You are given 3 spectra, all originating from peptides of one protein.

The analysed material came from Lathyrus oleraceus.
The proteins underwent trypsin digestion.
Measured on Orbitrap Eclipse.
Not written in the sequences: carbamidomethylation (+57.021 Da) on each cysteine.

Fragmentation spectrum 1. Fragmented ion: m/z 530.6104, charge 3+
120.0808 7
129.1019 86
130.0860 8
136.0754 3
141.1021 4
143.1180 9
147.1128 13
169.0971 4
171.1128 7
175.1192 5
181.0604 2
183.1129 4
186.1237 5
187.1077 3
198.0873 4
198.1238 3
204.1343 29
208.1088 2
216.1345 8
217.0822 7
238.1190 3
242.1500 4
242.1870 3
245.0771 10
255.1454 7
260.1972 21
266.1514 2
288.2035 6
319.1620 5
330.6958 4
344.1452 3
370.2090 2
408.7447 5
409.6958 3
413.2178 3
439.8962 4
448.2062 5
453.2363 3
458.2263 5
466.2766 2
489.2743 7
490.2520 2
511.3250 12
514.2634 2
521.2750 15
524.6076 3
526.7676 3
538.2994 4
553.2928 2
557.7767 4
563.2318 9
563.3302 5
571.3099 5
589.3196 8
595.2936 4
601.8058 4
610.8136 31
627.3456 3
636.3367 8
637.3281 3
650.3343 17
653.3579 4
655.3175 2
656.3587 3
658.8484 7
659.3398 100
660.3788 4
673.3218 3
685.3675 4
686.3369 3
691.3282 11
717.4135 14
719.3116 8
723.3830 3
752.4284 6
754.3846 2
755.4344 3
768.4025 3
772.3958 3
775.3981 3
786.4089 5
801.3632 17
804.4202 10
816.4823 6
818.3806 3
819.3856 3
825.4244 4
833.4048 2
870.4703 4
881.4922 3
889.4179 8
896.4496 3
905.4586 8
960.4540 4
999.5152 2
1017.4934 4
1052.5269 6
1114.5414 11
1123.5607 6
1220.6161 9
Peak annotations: 120.08 -> F immonium | 129.10 -> y1-H2O | 130.09 -> y1-NH3 | 141.10 -> internal PA-CO | 147.11 -> y1 | 169.10 -> internal PA | 186.12 -> y2-H2O | 187.11 -> y2-NH3 | 198.12 -> internal SK-H2O | 204.13 -> y2 | 216.13 -> internal SK | 217.08 -> internal DQ(deam)-CO | 242.19 -> internal LK | 245.08 -> internal DQ(deam) | 255.15 -> b3-H2O | 266.15 -> internal PPA | 319.16 -> y3 | 370.21 -> b4 | 413.22 -> internal PPAF | 439.90 -> y12+++ | 448.21 -> y4 | 453.24 -> y8++ | 514.26 -> internal PPAFT | 521.28 -> b6-NH3 | 524.61 -> precursor-H2O+++ | 526.77 -> y9++ | 538.30 -> b6 | 563.23 -> y5 | 601.81 -> y11-H2O++ | 610.81 -> y11++ | 636.34 -> b12++ | 650.33 -> y12-H2O++ | 659.34 -> y12++ | 673.32 -> y6-H2O | 685.37 -> b7 | 691.33 -> y6 | 723.38 -> y13++ | 768.40 -> b8-H2O | 786.41 -> b8 | 881.49 -> b9-H2O | 905.46 -> y8 | 1052.53 -> y9 | 1123.56 -> y10 | 1220.62 -> y11
Potential peptides:
1) GSKPPAFTLKDQ(deam)DGK [0.99]

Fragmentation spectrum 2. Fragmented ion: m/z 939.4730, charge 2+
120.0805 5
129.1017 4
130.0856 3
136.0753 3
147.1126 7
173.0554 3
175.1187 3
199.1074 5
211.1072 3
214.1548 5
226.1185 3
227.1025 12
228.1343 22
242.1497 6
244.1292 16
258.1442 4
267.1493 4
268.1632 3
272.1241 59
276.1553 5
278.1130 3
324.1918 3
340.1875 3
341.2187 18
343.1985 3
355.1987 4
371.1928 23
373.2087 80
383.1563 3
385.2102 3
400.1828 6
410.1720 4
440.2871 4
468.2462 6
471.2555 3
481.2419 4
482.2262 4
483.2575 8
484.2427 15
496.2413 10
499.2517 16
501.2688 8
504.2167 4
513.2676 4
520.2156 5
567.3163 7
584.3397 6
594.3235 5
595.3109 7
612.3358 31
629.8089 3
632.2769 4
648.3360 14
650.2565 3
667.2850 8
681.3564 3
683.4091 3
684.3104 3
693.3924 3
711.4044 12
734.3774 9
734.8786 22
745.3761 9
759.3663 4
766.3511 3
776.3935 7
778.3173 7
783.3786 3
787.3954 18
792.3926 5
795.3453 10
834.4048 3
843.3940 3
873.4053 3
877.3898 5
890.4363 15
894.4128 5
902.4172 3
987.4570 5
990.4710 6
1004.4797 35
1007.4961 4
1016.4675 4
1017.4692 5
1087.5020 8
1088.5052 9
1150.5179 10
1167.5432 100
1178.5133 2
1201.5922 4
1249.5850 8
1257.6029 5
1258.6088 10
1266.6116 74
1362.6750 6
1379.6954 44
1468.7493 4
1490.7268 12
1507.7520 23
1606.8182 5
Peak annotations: 120.08 -> F immonium | 129.10 -> y1-H2O | 130.09 -> y1-NH3 | 136.08 -> Y immonium | 147.11 -> y1 | 173.06 -> b2 | 199.11 -> internal PE-CO | 214.15 -> internal QL-CO | 226.12 -> internal QP | 227.10 -> internal PE | 228.13 -> internal VQ | 242.15 -> internal QL | 244.13 -> a3 | 258.14 -> y2-H2O | 272.12 -> b3 | 276.16 -> y2 | 278.11 -> internal YN | 341.22 -> internal VQL | 343.20 -> a4 | 355.20 -> y3-H2O | 371.19 -> b4 | 373.21 -> y3 | 440.29 -> internal VVQL | 471.26 -> a5 | 481.24 -> b5-H2O | 482.23 -> b5-NH3 | 483.26 -> y4-H2O | 484.24 -> y4-NH3 | 499.25 -> b5 | 501.27 -> y4 | 504.22 -> internal NNQF | 520.22 -> internal YNNQ | 584.34 -> a6 | 594.32 -> b6-H2O | 595.31 -> b6-NH3 | 612.34 -> b6 | 648.34 -> y5 | 683.41 -> a7 | 693.39 -> b7-H2O | 711.40 -> b7 | 745.38 -> y12-H2O++ | 759.37 -> y6-NH3 | 776.39 -> y6 | 873.41 -> y7-NH3 | 890.44 -> y7 | 987.46 -> y8-NH3 | 1004.48 -> y8 | 1150.52 -> y9-NH3 | 1167.54 -> y9 | 1249.59 -> y10-NH3 | 1266.61 -> y10 | 1362.68 -> y11-NH3 | 1379.70 -> y11 | 1490.73 -> y12-NH3 | 1507.75 -> y12 | 1606.82 -> y13
Potential peptides:
1) N(deam)GVVQLVYNNQFQPEK [0.98]

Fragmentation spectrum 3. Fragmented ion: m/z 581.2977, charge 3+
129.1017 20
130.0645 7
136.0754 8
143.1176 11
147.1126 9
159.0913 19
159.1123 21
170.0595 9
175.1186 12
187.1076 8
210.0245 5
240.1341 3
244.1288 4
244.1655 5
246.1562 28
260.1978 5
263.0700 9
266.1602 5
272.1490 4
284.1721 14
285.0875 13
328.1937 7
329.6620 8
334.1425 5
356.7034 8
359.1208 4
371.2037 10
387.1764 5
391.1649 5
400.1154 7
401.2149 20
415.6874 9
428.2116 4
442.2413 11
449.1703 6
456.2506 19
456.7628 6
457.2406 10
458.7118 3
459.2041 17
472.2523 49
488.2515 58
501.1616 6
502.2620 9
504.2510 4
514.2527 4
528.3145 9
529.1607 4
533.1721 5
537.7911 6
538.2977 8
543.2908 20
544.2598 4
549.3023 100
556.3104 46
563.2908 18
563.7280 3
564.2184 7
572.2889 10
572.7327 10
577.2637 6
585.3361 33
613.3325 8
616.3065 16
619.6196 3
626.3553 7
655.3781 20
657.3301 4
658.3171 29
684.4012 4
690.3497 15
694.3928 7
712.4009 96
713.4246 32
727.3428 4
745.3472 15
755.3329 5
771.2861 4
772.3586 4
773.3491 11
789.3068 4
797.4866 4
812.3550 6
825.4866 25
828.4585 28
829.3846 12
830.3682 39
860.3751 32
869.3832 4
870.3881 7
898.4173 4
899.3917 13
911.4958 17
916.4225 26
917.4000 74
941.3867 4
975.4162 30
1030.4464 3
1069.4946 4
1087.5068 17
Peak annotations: 129.10 -> y1-H2O | 147.11 -> y1 | 240.13 -> b3-NH3 | 266.16 -> y2-H2O | 272.15 -> y5++ | 284.17 -> y2 | 329.66 -> y6++ | 356.70 -> b8++ | 371.20 -> y3 | 387.18 -> y7++ | 415.69 -> y8++ | 442.24 -> y4 | 456.76 -> b10++ | 457.24 -> b5 | 459.20 -> y9++ | 528.31 -> a6 | 538.30 -> b6-H2O | 543.29 -> y5 | 544.26 -> y11++ | 556.31 -> b6 | 655.38 -> b7 | 658.32 -> y6 | 684.40 -> a8 | 694.39 -> b8-H2O | 712.40 -> b8 | 755.33 -> y7-H2O | 773.35 -> y7 | 797.49 -> a9 | 812.36 -> y8-H2O | 825.49 -> b9 | 830.37 -> y8 | 899.39 -> y9-H2O | 917.40 -> y9 | 1069.49 -> y11-H2O | 1087.51 -> y11
Potential peptides:
1) KAGAEVVGISGDN(deam)TASHK [0.99]

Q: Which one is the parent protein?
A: Peroxiredoxin Q, chloroplastic (KIW84_040684, A0A9D5AKE0, Pisum sativum).

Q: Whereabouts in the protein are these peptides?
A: GSKPPAFTLKDQDGK (79-93), KAGAEVVGISGDNTASHK (134-151), NGVVQLVYNNQFQPEK (196-211).

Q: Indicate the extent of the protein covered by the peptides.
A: The protein has 223 residues and they cover 49 of them (22%).